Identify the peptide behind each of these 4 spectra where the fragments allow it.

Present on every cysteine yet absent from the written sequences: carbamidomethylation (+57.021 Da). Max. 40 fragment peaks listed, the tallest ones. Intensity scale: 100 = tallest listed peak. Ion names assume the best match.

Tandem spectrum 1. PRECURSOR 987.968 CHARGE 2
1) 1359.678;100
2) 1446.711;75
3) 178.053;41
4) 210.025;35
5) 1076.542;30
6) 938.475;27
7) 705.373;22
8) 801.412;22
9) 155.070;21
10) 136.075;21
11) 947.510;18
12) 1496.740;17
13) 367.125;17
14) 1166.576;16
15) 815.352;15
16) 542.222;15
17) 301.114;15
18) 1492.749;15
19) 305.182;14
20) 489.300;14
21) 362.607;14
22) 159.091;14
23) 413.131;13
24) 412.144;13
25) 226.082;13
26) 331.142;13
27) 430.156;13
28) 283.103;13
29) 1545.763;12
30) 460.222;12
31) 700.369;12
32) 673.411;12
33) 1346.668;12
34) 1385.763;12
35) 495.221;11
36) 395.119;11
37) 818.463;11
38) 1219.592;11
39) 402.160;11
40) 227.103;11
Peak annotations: 305.182 (y3), 489.300 (y5), 705.373 (y7), 818.463 (y8), 947.510 (y9), 1076.542 (y10), 1359.678 (y12), 1446.711 (y13), 1545.763 (y14), 301.114 (b3), 430.156 (b4), 226.082 (b2-H2O), 283.103 (b3-H2O), 412.144 (b4-H2O), 413.131 (b4-NH3), 402.160 (a4), 542.222 (PWEE internal), 159.091 (Imm-W)
ID: ENGEVSPWEELSEALSAK
Conf.: 99%

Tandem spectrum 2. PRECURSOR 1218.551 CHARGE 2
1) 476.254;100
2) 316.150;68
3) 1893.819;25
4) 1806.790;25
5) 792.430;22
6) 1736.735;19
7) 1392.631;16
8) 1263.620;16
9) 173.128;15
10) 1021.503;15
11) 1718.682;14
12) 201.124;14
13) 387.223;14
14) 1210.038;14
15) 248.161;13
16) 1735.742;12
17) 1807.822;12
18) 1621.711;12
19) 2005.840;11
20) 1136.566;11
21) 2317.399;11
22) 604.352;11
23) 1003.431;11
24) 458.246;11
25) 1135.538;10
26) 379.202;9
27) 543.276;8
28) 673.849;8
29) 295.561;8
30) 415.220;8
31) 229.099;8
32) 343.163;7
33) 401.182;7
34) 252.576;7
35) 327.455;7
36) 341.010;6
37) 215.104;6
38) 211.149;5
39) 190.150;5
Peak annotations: 248.161 (y2), 379.202 (y3), 476.254 (y4), 604.352 (y5), 792.430 (y7), 1021.503 (y9), 1135.538 (y10), 1263.620 (y11), 1392.631 (y12), 1621.711 (y14), 1735.742 (y15), 1806.790 (y16), 1893.819 (y17), 201.124 (b2), 316.150 (b3), 415.220 (b4), 543.276 (b5), 458.246 (y4-H2O), 173.128 (a2), 387.223 (a4), 1210.038 (p-NH3^2+), 215.104 (DV internal), 229.099 (PM internal), 343.163 (DVQ internal), 1736.735 (y15 M+1)
ID: SLDVQSANNDEQNNDSTKPMTK
Conf.: 99%

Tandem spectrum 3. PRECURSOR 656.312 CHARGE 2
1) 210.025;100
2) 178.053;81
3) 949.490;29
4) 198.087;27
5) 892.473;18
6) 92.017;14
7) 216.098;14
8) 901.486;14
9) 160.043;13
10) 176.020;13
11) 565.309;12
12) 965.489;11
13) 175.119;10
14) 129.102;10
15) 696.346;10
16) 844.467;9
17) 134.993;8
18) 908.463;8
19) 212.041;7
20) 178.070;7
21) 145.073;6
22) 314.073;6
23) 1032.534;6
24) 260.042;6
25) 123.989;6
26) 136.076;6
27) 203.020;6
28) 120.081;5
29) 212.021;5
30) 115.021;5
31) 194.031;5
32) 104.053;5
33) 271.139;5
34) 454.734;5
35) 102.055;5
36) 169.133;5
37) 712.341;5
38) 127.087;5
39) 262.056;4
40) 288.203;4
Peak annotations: 175.119 (y1), 288.203 (y2), 565.309 (y4), 696.346 (y5), 892.473 (y7), 949.490 (y8), 216.098 (b3), 1032.534 (y9-CH4SO), 198.087 (b3-H2O), 104.053 (Imm-M), 136.076 (Imm-Y)
ID: GSAM(+15.99)GPVMNYLR
Conf.: 60%
Other candidates: GSAMGPVM(+15.99)NYLR (40%)

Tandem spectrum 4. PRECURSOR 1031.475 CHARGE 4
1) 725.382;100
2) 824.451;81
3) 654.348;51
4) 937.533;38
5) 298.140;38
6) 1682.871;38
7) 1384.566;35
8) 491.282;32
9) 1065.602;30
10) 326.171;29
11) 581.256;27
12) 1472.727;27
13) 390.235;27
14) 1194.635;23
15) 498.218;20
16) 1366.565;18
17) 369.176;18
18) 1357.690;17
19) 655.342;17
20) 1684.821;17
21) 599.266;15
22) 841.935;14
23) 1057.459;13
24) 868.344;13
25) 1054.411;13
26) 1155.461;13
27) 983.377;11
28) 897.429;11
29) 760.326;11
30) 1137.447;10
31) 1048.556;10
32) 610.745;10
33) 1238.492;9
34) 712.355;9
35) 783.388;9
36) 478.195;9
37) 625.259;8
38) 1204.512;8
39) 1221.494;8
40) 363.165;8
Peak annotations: 390.235 (y4), 491.282 (y5), 654.348 (y6), 725.382 (y7), 824.451 (y8), 937.533 (y9), 1065.602 (y10), 1194.635 (y11), 1357.690 (y12), 1472.727 (y13), 1682.871 (y15), 841.935 (y15^2+), 363.165 (b3), 478.195 (b4), 625.259 (b5), 868.344 (b7), 983.377 (b8), 1054.411 (b9), 1155.461 (b10), 1384.566 (b12), 1048.556 (y10-NH3), 1137.447 (b10-H2O), 1238.492 (b11-H2O), 1366.565 (b12-H2O), 298.140 (PAE internal), 326.171 (PID internal), 369.176 (PAEA internal), 498.218 (PAEAE internal), 599.266 (PAEAET internal)
ID: YAQDFNEDATTQPAEAETLANCPIDYEQLVAYTGSVK
Conf.: 99%

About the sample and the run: The sample was prepared from Arabidopsis thaliana. Protease used: trypsin. Spectra from Q Exactive, fragmentation method HCD.